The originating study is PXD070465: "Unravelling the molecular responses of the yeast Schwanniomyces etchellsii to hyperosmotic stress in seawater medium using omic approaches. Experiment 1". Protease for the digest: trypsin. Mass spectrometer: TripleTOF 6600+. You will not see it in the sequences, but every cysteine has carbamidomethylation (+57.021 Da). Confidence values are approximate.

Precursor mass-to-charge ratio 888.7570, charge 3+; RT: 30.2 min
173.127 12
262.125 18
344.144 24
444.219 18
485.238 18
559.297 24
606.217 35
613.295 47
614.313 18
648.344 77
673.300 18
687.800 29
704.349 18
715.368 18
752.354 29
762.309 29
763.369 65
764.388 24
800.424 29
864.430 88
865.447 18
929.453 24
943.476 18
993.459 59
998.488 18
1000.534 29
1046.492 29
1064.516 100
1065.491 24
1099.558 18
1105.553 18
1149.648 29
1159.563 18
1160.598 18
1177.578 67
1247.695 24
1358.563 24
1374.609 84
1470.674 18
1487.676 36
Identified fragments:
648.344  y6+
763.369  y7+ +D
864.430  y8+ +T
993.459  y9+ +E
1064.516  y10+ +A
1177.578  y11+ +L
485.238  b4+
613.295  b5+ +Q
1374.609  b12+
1487.676  b13+ +I
800.424  y8-CH4SO+
1046.492  y10-H2O+
1159.563  y11-H2O+
752.354  b7-NH3+
1470.674  b13-NH3+
344.144  internal-DDI
Peptide matches: {"IENQQGVNNFDDILAETDGVM[+15.9949]VAR": "90%"}
Mods: oxidation on M21 | Calculated mass: 2663.2497 Da | Mass error: -0.2 ppm | Bond coverage: 9 of 23 | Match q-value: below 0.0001 | Stretches of unproven order: I1-Q4, G6-D12, G19-R24